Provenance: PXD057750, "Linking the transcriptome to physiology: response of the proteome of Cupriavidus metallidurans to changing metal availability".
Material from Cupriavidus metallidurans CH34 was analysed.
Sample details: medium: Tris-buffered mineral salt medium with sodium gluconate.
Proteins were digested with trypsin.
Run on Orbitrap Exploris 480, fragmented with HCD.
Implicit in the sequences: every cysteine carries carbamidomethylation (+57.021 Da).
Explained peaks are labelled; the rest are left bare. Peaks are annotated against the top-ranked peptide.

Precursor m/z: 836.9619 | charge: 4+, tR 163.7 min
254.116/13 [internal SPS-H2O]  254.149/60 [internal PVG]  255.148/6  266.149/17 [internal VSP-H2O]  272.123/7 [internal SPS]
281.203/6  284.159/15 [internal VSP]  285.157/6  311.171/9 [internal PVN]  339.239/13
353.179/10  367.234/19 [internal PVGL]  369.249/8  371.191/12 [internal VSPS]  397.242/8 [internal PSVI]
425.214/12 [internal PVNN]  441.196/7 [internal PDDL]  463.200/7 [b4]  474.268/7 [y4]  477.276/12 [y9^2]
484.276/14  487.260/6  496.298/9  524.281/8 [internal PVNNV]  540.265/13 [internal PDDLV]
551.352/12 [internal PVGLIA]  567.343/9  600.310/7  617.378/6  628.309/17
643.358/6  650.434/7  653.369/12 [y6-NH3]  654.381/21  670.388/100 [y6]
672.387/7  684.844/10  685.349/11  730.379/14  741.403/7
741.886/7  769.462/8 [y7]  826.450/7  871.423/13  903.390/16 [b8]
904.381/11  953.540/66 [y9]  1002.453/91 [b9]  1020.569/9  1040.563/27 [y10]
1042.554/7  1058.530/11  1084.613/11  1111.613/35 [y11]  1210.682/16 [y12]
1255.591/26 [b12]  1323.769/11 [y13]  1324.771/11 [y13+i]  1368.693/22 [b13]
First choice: MPYAPDDLVPVGLIAVSPSVIVASPSVPVNNVK
Estimated probability: 90%
Competing matches: none
Modified residues: none
Formula: C153H250N36O45S
Mass error: +2.5 ppm
Explained intensity: 71%
Protein: Extra-cytoplasmic Solute Receptor (bug, Q1LIS8)
Organism: Cupriavidus metallidurans
Measured neutral mass: 3343.818 Da